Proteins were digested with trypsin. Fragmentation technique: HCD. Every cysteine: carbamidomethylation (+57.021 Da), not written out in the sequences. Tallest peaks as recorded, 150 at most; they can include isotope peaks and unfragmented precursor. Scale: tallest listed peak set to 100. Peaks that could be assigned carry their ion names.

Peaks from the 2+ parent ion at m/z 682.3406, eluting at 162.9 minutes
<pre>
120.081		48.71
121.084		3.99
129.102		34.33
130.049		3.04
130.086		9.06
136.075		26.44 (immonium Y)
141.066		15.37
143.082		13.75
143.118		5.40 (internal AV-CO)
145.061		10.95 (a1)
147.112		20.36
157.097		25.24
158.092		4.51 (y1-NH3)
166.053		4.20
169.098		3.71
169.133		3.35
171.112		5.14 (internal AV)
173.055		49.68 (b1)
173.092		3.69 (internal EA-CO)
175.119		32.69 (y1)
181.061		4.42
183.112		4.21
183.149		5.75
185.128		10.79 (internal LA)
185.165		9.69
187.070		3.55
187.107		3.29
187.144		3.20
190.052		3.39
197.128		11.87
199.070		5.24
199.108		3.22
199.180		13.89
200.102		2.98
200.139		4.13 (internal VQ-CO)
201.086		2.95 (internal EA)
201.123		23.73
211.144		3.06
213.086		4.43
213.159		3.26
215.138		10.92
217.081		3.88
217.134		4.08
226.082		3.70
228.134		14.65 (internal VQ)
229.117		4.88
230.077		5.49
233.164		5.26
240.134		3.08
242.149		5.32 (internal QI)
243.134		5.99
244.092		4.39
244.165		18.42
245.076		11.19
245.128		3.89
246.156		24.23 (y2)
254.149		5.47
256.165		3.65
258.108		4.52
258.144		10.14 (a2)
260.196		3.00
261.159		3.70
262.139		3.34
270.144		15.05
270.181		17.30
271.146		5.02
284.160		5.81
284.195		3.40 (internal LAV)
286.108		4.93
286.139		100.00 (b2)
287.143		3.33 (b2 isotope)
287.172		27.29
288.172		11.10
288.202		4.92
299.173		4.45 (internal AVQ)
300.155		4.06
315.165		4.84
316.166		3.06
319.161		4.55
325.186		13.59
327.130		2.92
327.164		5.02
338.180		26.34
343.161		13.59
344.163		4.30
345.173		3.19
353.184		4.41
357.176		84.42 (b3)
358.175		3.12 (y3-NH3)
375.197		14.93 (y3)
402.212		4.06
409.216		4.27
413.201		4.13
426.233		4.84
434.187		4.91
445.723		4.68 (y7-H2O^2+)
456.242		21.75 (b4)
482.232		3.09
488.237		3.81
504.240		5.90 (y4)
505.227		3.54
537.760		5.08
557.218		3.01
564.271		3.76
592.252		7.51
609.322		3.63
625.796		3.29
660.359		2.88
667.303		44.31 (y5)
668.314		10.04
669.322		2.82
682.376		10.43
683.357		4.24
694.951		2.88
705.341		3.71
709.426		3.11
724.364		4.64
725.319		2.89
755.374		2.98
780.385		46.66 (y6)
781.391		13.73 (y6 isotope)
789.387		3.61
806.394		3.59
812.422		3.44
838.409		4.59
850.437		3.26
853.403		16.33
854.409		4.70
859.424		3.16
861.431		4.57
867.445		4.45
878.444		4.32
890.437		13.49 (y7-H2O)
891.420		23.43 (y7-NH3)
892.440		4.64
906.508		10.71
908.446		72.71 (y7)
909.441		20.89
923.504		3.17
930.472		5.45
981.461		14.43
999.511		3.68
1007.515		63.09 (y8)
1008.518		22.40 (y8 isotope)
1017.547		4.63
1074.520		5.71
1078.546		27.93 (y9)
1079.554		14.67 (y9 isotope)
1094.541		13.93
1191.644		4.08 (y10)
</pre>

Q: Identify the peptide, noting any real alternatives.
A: (carb)-ELAVQIYEEAR (confidence 0.99)

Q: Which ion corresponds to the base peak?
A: m/z 286.139 is assigned as b2, that is, the first 2 residues (EL), charge 1+.

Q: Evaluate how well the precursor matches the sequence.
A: The mass error is -8.3 ppm, as the calculated m/z is 682.3462.